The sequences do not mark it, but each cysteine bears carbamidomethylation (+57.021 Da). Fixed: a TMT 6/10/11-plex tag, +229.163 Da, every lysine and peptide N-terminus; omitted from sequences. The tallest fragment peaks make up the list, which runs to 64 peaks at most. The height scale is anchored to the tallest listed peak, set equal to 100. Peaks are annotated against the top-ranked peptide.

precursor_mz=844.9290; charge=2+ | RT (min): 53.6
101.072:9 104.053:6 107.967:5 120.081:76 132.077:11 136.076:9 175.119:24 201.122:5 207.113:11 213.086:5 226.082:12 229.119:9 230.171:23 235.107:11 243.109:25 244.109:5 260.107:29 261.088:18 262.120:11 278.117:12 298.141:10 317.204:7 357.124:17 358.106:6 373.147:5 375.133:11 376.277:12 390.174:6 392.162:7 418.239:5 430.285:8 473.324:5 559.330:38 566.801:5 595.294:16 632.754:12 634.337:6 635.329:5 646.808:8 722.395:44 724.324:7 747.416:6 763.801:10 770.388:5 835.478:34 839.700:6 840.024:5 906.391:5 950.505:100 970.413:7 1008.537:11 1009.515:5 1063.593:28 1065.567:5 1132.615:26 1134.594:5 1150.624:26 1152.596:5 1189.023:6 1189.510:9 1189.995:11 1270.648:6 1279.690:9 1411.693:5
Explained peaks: 278.117 = y(2); 392.162 = y(3); 317.204 = b(1); 430.285 = b(2); 559.330 = b(3); 722.395 = b(4); 835.478 = b(5); 950.505 = b(6); 1063.593 = b(7); 1150.624 = b(8); 260.107 = y(2)-H2O; 261.088 = y(2)-NH3; 375.133 = y(3)-NH3; 1132.615 = b(8)-H2O; 1279.690 = b(9)-H2O; 201.122 = internal LS; 207.113 = internal SF-CO; 229.119 = internal LD; 235.107 = internal SF; 243.109 = internal NQ; 262.120 = internal FN; 101.072 = immonium Q; 104.053 = immonium M; 120.081 = immonium F; 136.076 = immonium Y; 230.171 = whole tag
Peptide call: SLEYLDLSFNQM (prob. 0.99)
Mods: only the fixed ones
Theoretical neutral mass: 1687.8330 Da
Intensity explained: 66%
Bonds covered: 10 of 11
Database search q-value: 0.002
From protein: Lumican (Lum, P51886)
Protein's organism: Rattus norvegicus
Termini: one end was not made by the enzyme

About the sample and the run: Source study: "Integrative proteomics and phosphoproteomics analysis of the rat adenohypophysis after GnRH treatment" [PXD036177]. Source organism: Rattus norvegicus. Recorded for this sample: material: adenohypophysis; multiplexed conditions: negative control and GnRH (gonadorelin) treated. The proteins had been digested by trypsin. Spectra were recorded on Q Exactive HF using HCD fragmentation.